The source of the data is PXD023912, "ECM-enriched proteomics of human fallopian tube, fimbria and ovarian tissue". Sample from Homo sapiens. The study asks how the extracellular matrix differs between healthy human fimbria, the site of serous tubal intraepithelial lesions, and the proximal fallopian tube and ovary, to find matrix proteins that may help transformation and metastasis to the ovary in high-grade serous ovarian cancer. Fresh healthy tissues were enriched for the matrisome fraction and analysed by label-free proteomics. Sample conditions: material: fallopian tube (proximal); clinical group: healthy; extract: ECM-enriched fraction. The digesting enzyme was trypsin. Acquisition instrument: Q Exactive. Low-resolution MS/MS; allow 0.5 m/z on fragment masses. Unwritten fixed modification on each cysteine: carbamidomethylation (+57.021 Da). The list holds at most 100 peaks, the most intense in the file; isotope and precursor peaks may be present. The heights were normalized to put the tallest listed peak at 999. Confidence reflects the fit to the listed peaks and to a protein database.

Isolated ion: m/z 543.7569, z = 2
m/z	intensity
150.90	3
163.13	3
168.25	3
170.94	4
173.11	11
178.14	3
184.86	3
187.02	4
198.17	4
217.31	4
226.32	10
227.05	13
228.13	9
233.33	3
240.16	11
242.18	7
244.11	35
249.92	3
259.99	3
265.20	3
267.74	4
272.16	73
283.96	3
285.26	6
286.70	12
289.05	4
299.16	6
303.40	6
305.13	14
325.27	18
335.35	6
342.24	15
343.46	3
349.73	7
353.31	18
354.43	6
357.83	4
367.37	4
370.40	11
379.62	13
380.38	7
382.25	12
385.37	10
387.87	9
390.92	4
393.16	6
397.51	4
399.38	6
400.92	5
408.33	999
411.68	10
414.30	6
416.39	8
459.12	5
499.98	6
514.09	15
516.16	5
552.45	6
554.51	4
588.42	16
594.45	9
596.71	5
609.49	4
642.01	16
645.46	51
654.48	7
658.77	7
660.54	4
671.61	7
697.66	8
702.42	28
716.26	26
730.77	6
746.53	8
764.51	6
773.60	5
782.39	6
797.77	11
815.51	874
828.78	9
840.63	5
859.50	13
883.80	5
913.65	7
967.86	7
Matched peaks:
645.46	y7
702.42	y8 +G
815.51	y9 +P[Oxidation]
408.33	y9++
272.16	b3 +DGV
244.11	a3
Peptide: DGVP[Oxidation]GGPGETGK
Confidence: probable, 90%
Mods: oxidation on P4; Molecular formula: C44H71N13O19; Monoisotopic mass: 1085.4989 Da; Precursor error: +0.3 ppm; Backbone bonds with an ion: 3 of 11; From protein: Collagen alpha-3(VI) chain (COL6A3, P12111); Location: 2185-2196; Precursor neutral mass: 1085.499 Da; Residues whose order the peaks leave open: D1-V3, G6-K12